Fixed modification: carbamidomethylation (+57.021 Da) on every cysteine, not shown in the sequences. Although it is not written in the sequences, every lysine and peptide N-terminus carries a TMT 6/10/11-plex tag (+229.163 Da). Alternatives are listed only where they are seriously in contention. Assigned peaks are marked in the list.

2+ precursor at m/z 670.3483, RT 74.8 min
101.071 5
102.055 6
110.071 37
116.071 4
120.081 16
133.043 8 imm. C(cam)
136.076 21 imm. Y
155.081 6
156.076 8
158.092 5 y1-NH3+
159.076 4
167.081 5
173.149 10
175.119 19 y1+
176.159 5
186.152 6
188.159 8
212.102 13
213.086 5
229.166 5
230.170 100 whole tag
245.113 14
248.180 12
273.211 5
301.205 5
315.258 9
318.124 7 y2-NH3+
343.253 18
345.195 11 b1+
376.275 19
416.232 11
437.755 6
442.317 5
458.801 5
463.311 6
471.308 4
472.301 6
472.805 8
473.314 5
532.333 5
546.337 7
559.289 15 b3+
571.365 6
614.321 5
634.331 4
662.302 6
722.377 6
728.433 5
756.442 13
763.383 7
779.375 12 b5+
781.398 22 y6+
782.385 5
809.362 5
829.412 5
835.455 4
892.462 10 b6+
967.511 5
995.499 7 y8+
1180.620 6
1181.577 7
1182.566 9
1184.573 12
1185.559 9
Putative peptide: DVDYGLICR (confident)
PTMs: only the fixed ones
Formula: C55[13C]4H95N14[15N]O18S
Mass error: +1.2 ppm
Bonds covered: 5 of 8
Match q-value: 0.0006
Protein match: Mucin 5AC, oligomeric mucus/gel-forming (A0A9L0SP35)
Position in protein: 510-518
Protein's organism: Equus caballus
Neutral mass: 1338.682 Da
Order not fixed by the main ion series: V2-D3, Y4-G5, I7-C8

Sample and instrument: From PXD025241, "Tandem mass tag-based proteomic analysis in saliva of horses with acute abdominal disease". Material from Equus caballus was analysed. Sample details: material: saliva; mixed conditions: acute abdominal disease and healthy horses with pooled internal standard. Enzymatic digestion was performed using trypsin. Acquisition instrument: Q Exactive Plus.